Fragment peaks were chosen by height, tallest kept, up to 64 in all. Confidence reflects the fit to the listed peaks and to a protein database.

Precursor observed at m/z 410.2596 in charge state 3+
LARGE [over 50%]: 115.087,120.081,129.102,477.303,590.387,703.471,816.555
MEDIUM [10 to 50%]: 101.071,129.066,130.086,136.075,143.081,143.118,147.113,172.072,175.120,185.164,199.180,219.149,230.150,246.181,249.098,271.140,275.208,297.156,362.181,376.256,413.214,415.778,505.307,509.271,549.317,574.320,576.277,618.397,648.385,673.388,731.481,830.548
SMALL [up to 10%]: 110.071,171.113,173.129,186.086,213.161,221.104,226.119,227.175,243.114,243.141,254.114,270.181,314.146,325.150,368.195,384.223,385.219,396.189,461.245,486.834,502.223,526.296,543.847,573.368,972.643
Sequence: AANGVIIITTKK
Estimated confidence: more likely than not, 70%
Other contenders: AANGVILITTKK [less likely, 25%]
Leucine and isoleucine cannot be told apart here.
Peak identities for the leading candidate:
115.087,a2
129.102,y1-18
130.086,y1-17
143.081,b2
147.113,y1
172.072,int(NG)
185.164,int(VI-28)
186.086,int(AN)
199.180,int(II-28)
213.161,int(VI)
227.175,int(II)
230.150,y4-18^2
270.181,int(GVI)
271.140,int(NGV)
275.208,y2
314.146,b4
376.256,y3
384.223,int(NGVI)
385.219,a5
396.189,b5-17
413.214,b5
477.303,y4
509.271,b6-17
526.296,b6
543.847,y10^2
590.387,y5
703.471,y6
816.555,y7
972.643,y9

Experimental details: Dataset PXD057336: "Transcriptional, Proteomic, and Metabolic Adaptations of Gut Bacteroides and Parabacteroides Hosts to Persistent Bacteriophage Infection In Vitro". The protease used was trypsin. The mass spectrometer used was Orbitrap Exploris 480, with HCD as the fragmentation method.